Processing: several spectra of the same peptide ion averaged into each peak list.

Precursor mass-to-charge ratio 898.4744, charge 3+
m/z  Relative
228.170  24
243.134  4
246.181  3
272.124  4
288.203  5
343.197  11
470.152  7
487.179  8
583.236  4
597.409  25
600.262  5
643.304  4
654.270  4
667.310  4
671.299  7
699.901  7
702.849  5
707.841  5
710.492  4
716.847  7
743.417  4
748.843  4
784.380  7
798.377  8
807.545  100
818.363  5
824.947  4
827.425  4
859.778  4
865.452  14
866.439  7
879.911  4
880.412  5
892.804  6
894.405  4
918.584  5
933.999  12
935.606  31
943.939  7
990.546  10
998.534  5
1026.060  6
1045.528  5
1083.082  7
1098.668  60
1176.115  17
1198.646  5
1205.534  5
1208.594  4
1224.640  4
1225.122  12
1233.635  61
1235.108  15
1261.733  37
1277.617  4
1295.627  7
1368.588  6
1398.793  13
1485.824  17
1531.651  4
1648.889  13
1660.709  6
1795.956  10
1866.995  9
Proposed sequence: VKN[+0.9840]GENALAFYSHYYQPLPLVLR
P(correct): 99%
Lower-ranked matches: none found
PTMs: deamidation on N3
Chemical formula: C127H189N31O34
Calculated mass: 2692.4013 Da
Bonds covered: 18 of 22
Protein: Bifunctional aspartokinase/homoserine dehydrogenase 1 (thrA, P00561)
Location: 771-793
Taxon: Escherichia coli
Order not shown by the fragments: G4-E5, P19-V21, L22-R23
What each peak is:
b2 228.170
y2 288.203
b3 343.197
y5 597.409
b6 643.304
y11²⁺ 699.901
b13-H2O²⁺ 707.841
y6 710.492
b13²⁺ 716.847
y12²⁺ 743.417
b14²⁺ 798.377
y7 807.545
y13²⁺ 824.947
b8 827.425
y22³⁺ 865.452
b15²⁺ 879.911
b15²⁺ iso1 880.412
precursor-NH3³⁺ 892.804
y8-NH3 918.584
y15²⁺ 933.999
y8 935.606
b16²⁺ 943.939
y16²⁺ 990.546
y17²⁺ 1026.060
b10 1045.528
y18²⁺ 1083.082
y9 1098.668
y20²⁺ 1176.115
b11 1208.594
y21-NH3²⁺ 1225.122
y21²⁺ 1233.635
y10 1261.733
b12-H2O 1277.617
b12 1295.627
y11 1398.793
y12 1485.824
y13 1648.889
y14 1795.956
y15 1866.995

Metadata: The biological material was derived from Escherichia coli. Precursors were fragmented using HCD.